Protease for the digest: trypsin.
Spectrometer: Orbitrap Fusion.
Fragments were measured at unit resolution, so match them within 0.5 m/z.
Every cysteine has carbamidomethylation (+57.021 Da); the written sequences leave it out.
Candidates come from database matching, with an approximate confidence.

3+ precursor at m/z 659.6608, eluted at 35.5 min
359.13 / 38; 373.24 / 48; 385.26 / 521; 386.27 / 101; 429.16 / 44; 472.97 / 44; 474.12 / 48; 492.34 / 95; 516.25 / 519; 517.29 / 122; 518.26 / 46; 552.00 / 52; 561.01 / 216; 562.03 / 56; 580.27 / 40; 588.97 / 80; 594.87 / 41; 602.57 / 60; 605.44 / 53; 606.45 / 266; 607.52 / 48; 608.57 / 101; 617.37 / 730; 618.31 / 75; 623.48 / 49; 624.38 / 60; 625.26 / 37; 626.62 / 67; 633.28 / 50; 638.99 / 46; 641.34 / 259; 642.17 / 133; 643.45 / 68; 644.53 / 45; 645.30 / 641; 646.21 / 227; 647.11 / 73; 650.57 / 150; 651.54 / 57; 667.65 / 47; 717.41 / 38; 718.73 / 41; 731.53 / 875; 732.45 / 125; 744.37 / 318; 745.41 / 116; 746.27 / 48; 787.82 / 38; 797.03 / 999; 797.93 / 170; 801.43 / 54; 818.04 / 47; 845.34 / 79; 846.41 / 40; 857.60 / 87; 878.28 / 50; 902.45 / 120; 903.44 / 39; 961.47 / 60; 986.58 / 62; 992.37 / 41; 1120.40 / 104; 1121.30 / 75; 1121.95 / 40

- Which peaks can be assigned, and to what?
  385.26: y3 +PIR
516.25: y4 +M
645.30: y5 +E
744.37: y6 +V
857.60: y7 +I
986.58: y8 +E
878.28: b7
1120.40: b9 +IE
561.01: b9++
617.37: b10++ +I
731.53: b12++ +VE
797.03: b13++ +M
845.34: b14++ +P
386.27: y3 isotope
517.29: y4 isotope
646.21: y5 isotope
745.41: y6 isotope
1121.30: b9 isotope

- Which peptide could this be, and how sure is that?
  KQDDDEFIEIVEMPIR
Estimated probability: 0.99
Runners-up: none

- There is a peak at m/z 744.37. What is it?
  m/z 744.37 represents y6, namely the last 6 residues (VEMPIR), charge 1+.

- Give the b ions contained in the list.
  b7, b9, b10, b12, b13 and b14.

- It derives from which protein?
  NUDIX domain-containing protein (B2M23_19225, A0AAC9QXJ8), residues 133 to 148 (not unique: other genes encoding it, 1).